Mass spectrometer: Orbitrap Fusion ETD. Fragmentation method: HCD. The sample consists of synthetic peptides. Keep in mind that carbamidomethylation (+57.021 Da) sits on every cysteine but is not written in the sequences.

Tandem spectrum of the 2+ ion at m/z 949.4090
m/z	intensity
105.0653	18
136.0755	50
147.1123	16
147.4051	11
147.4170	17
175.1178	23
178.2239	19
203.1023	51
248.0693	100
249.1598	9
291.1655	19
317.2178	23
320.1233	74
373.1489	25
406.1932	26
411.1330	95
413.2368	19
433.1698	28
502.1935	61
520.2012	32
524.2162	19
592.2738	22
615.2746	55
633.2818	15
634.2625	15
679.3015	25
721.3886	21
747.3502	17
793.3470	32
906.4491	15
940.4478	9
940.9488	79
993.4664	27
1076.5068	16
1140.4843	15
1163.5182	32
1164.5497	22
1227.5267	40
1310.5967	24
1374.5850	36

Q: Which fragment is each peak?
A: 147.1123 = y1, 291.1655 = y3, 406.1932 = y4, 592.2738 = y5, 679.3015 = y6, 793.3470 = y7, 993.4664 = y9, 1140.4843 = y10, 1227.5267 = y11, 1374.5850 = y12, 248.0693 = b2, 411.1330 = b3, 524.2162 = b4, 1076.5068 = y10-CH4SO, 1163.5182 = y11-CH4SO, 1310.5967 = y12-CH4SO, 136.0755 = imm. Y

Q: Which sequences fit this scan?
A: SCYLFSM[Oxidation]SLNSWDGSK
Estimated confidence: confident

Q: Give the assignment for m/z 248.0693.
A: The signal at m/z 248.0693 corresponds to b2, namely the first 2 residues (SC), charge 1+.

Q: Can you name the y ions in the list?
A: y1, y3, y4, y5, y6, y7, y9, y10, y11 and y12.

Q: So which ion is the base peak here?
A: m/z 248.0693 corresponds to b2, i.e. the first 2 residues (SC), charge 1+.

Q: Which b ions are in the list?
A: b2, b3 and b4.